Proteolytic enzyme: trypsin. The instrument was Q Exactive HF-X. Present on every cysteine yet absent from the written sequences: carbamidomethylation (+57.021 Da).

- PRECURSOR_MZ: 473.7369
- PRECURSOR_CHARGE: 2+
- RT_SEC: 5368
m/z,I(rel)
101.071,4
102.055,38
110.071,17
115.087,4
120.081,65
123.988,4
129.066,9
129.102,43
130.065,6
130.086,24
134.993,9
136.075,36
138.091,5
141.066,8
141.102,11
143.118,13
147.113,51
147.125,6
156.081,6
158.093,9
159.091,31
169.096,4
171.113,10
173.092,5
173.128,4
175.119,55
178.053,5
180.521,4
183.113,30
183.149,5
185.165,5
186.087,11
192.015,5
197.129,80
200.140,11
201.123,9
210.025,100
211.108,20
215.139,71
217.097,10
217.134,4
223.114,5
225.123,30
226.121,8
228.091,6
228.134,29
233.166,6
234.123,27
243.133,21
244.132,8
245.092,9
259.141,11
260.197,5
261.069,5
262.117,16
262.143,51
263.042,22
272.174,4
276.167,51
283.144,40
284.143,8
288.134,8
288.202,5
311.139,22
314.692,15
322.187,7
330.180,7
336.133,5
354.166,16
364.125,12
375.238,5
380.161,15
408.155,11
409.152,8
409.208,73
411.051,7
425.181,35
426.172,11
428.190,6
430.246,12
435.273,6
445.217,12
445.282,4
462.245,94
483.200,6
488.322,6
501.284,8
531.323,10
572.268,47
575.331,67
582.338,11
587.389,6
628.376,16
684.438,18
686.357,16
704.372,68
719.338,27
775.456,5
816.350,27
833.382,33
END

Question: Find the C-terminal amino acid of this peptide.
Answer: Lysine (K)

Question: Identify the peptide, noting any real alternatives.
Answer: INFYFDK [0.99]

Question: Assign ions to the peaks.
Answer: 120.081 = immonium F, 129.102 = y1-H2O, 130.086 = y1-NH3, 136.075 = immonium Y, 147.113 = y1, 200.140 = a2, 211.108 = b2-NH3, 228.134 = b2, 244.132 = y2-H2O, 409.208 = y3, 425.181 = NFY internal, 572.268 = y4, 719.338 = y5, 816.350 = y6-NH3, 833.382 = y6

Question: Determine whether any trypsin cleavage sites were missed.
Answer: No missed cleavages.